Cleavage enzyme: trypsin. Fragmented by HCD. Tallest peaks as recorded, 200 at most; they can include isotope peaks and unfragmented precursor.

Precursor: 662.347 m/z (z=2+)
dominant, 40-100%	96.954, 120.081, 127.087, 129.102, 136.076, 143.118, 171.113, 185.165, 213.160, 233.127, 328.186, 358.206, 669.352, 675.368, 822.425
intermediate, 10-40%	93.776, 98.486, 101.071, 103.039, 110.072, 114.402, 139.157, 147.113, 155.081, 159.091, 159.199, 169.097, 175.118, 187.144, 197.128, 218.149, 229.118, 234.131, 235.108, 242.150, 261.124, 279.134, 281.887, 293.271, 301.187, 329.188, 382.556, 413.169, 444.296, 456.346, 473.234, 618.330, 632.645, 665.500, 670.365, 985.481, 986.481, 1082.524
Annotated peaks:
| m/z | ion |
|---|---|
| 120.08 | imm F |
| 136.08 | imm Y |
| 143.12 | a2 |
| 171.11 | b2 |
| 175.12 | y1 |
| 242.15 | b3 |
| 444.30 | y4 |
| 618.33 | y5 |
| 675.37 | y6 |
| 822.43 | y7 |
| 985.48 | y8 |
| 986.48 | y8 M+1 |
| 1082.52 | y9 |
First choice: GLAPYFGC(pam)IVGR
Certainty: 0.85
Cleavages seen: 8 of 11
Measured neutral mass: 1322.679 Da
Residues the ladder does not order: G1-L2, I9-G11